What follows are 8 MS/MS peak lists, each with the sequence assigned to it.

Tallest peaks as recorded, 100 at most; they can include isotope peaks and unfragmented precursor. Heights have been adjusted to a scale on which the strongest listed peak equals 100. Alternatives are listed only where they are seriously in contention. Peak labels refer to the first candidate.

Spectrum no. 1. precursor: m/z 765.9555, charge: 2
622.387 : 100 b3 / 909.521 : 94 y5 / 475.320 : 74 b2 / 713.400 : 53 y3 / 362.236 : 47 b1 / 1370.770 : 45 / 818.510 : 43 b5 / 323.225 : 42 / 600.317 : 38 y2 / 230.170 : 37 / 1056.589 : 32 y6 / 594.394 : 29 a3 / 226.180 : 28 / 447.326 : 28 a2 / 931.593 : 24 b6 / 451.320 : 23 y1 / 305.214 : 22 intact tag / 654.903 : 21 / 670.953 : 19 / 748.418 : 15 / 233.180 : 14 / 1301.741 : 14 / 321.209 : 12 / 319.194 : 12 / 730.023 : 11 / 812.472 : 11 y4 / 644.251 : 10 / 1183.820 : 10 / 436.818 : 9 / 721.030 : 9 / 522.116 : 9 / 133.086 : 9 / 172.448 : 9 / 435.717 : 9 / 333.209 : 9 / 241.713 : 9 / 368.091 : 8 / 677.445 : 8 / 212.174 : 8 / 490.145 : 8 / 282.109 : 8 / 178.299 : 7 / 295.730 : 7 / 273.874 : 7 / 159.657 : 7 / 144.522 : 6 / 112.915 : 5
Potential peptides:
1. [+304.2071]-GIFPVLC[+45.9877]K[+304.2071] [90%]

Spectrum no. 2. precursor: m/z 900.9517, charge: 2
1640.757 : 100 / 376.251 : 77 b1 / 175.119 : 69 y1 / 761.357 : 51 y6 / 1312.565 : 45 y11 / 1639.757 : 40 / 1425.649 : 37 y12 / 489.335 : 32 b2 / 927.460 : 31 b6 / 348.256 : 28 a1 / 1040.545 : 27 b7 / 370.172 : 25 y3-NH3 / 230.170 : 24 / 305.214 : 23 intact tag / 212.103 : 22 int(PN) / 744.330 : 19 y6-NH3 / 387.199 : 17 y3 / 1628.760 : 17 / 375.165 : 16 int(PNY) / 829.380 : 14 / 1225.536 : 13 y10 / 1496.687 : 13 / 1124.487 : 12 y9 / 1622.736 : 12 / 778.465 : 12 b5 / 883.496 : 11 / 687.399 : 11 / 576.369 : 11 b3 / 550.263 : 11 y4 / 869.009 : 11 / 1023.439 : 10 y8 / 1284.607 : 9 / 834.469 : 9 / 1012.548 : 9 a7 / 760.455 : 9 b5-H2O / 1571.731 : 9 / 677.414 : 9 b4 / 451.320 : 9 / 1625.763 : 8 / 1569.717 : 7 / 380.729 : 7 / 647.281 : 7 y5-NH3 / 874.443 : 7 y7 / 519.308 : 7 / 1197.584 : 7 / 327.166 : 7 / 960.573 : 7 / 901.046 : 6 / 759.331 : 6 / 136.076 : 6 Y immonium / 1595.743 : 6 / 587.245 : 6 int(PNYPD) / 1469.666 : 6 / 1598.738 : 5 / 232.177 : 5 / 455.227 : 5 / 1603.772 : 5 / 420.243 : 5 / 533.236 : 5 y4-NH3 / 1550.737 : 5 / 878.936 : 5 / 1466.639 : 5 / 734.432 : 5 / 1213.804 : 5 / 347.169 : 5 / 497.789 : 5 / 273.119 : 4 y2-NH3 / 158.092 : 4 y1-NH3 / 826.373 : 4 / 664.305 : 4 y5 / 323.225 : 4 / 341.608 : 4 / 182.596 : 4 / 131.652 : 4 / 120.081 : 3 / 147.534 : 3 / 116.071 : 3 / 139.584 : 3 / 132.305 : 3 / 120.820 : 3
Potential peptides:
1. [+304.2071]-AISTTC[+45.9877]IPNYPDR [90%]

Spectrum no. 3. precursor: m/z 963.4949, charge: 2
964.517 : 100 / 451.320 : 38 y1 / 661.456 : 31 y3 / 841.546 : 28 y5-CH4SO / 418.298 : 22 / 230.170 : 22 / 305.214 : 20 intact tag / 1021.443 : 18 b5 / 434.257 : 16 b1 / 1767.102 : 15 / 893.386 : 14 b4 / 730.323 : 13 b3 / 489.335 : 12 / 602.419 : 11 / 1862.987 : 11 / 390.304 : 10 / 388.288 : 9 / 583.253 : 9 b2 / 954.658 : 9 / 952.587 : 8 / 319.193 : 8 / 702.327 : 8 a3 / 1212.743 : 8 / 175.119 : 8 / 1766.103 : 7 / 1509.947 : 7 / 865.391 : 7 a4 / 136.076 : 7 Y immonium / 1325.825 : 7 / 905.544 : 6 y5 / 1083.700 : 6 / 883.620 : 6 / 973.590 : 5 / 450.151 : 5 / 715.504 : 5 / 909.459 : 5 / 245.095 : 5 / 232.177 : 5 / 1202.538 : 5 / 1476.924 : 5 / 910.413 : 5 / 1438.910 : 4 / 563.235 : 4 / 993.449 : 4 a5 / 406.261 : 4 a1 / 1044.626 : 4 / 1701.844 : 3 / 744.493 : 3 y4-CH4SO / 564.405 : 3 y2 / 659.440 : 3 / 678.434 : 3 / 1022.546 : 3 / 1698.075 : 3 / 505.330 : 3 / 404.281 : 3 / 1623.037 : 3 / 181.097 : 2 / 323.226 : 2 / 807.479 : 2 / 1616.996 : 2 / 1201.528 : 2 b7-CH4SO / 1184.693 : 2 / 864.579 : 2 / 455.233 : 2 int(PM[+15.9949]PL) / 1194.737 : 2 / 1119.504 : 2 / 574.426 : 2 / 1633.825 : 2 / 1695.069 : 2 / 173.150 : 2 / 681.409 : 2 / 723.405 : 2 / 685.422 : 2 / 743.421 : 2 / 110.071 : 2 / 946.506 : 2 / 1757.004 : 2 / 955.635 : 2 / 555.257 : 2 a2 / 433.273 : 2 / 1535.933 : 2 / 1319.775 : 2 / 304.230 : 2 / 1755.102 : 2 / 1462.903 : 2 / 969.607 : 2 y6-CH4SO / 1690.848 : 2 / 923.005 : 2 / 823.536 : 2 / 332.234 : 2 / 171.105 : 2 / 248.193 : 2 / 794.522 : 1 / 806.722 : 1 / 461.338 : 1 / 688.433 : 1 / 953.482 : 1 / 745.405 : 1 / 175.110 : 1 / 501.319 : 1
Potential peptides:
1. [+304.2071]-EC[+45.9877]FYQPM[+15.9949]PLK[+304.2071] [90%]

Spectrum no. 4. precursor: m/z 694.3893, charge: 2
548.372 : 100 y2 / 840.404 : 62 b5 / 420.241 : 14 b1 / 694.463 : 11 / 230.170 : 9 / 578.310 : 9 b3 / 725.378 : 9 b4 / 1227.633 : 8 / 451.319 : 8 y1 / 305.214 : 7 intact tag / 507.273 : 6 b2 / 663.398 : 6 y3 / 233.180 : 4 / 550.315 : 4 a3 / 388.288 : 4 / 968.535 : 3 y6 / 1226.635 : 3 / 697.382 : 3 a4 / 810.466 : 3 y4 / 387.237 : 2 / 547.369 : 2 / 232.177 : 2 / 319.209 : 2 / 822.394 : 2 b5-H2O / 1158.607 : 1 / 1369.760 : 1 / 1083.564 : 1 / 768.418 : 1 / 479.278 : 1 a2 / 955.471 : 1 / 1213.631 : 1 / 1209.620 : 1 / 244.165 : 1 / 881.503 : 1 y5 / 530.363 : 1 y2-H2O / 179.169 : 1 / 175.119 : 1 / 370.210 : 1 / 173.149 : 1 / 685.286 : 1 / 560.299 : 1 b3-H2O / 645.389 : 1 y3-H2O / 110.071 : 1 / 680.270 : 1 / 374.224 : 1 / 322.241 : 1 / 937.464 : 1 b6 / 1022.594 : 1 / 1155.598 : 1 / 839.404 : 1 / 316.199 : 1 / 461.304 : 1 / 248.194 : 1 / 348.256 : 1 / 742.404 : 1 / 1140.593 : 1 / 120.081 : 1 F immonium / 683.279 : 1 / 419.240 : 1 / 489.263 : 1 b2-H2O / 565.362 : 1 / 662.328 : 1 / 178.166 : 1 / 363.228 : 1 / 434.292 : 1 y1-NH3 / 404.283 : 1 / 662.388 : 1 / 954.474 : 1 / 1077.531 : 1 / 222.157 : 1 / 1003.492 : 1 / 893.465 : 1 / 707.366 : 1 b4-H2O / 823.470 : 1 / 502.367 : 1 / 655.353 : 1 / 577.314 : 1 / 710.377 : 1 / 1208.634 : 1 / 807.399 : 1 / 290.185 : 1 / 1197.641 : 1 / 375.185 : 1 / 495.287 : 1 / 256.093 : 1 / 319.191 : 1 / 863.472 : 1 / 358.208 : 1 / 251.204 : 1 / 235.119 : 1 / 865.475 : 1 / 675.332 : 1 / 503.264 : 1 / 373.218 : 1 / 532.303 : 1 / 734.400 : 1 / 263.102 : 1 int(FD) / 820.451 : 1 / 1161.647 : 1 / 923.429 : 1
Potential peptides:
1. (+304.21)-DSAFDPK(+304.21) [99%]
Modified residues: a TMTpro tag on the N-terminus and a TMTpro tag on K7
Theoretical neutral mass: 1386.7640 Da
Cleavages seen: 6 of 6

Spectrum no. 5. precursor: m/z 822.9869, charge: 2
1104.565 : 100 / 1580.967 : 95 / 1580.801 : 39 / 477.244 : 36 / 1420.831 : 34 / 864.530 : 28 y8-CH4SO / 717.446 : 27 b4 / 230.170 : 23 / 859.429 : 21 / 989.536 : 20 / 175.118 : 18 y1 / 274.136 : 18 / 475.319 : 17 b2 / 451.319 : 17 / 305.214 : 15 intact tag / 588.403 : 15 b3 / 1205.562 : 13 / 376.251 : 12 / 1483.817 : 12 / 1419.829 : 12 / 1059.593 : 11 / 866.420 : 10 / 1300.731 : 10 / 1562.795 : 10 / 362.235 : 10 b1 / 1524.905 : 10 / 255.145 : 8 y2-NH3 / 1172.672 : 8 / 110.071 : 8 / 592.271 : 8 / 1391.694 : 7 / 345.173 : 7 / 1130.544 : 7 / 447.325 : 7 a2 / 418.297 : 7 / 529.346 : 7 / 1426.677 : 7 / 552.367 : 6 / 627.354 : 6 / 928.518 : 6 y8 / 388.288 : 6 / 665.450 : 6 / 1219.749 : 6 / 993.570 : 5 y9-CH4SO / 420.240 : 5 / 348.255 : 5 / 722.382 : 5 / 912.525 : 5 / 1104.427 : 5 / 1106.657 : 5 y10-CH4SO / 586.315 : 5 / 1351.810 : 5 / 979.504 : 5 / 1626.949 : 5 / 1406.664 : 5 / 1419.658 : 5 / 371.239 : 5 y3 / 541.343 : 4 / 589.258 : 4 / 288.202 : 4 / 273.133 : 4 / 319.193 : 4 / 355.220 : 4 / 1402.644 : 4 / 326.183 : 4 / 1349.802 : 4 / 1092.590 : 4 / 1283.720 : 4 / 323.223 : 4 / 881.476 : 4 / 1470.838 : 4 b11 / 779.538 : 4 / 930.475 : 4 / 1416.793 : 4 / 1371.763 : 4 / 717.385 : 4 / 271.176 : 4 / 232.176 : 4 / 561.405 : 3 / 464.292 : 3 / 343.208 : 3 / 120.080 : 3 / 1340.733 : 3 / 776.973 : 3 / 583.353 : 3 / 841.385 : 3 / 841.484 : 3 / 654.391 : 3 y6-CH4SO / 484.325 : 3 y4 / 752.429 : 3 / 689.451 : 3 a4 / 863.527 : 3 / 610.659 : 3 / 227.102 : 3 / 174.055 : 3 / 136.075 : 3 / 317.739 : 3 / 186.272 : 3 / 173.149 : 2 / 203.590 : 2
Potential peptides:
1. (+304.21)-GLIEPISM(+15.99)IVPR [90%]
Modified residues: a TMTpro tag on the N-terminus and oxidation on M8
Theoretical neutral mass: 1643.9605 Da
Cleavages seen: 7 of 11

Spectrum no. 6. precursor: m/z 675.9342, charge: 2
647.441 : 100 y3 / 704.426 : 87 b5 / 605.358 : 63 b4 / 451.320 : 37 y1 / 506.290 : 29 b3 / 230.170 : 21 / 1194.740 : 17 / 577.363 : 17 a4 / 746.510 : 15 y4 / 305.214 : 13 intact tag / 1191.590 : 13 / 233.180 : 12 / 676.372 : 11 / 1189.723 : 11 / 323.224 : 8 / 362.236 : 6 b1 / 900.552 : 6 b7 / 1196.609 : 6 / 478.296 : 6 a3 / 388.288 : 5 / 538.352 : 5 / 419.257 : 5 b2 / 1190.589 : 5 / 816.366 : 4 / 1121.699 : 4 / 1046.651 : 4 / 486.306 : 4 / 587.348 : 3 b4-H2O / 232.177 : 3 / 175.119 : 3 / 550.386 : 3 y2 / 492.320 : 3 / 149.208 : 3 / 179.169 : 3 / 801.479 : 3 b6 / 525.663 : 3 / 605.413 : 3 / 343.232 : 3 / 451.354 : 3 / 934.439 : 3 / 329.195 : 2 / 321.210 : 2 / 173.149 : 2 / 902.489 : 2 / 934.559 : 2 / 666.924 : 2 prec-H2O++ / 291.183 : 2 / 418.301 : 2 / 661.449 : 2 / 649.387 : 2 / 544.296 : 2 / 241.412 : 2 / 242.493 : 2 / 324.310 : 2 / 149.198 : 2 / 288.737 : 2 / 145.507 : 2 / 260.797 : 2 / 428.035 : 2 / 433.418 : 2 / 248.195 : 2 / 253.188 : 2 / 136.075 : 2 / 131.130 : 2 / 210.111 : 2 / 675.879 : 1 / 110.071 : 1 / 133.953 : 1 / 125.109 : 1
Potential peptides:
1. (+304.21)-GGSVVPVK(+304.21) [99%]
Modified residues: a TMTpro tag on the N-terminus and a TMTpro tag on K8
Theoretical neutral mass: 1349.8528 Da
Cleavages seen: 7 of 7

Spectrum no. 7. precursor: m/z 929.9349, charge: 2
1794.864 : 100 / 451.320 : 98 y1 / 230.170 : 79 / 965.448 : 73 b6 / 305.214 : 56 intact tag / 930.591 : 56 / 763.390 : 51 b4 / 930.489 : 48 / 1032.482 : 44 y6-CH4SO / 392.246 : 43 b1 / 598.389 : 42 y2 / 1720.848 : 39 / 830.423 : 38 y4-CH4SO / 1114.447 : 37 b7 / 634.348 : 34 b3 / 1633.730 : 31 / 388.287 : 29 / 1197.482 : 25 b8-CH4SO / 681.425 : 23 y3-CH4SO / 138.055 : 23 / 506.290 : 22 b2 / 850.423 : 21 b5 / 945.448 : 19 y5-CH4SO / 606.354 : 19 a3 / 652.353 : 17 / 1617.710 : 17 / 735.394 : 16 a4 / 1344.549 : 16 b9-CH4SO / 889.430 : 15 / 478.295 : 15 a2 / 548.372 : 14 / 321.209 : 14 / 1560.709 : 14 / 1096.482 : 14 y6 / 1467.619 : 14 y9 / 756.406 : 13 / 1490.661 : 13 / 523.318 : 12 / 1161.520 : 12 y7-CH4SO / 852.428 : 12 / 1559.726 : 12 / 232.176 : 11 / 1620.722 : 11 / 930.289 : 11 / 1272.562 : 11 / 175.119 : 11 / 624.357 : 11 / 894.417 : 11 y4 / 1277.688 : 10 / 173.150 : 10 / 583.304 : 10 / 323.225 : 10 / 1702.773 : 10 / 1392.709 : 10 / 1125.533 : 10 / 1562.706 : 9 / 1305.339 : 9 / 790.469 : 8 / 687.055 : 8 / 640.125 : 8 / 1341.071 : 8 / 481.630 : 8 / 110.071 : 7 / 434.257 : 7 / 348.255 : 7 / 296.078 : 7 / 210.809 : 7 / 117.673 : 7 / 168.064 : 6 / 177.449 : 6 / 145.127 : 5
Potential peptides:
1. [+304.2071]-SNQESDC[+45.9877]M[+15.9949]FK[+304.2071] [90%]

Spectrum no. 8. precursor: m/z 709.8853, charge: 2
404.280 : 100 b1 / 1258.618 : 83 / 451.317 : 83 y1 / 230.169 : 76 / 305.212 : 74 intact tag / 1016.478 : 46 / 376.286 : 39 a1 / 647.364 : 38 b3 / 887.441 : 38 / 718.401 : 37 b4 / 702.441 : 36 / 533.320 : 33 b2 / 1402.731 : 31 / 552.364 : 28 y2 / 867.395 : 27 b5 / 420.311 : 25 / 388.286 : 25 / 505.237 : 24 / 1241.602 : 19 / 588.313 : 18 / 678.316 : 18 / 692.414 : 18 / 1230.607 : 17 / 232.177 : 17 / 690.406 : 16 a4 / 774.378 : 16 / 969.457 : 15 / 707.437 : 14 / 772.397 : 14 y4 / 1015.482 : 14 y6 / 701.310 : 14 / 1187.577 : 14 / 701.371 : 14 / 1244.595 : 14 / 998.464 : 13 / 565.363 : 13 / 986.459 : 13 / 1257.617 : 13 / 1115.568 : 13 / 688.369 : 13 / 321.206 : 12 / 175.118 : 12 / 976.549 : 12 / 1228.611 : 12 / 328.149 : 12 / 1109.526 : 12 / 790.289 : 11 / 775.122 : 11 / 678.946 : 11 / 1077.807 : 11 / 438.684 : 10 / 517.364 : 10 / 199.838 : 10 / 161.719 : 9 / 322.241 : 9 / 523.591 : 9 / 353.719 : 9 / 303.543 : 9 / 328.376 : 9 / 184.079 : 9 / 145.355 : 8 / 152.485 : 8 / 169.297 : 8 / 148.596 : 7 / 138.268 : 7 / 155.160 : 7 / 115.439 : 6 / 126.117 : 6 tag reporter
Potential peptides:
1. [+304.2071]-VENAC[+45.9877]TK[+304.2071] [90%]

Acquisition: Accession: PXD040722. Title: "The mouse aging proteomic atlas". This sample is of Mus musculus origin. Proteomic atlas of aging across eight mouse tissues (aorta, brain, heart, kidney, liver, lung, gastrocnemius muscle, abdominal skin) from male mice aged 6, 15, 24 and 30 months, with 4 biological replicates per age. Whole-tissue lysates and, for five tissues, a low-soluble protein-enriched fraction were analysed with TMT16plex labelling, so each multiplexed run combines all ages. Proteolytic enzyme: trypsin. Instrument | Orbitrap Fusion Lumos.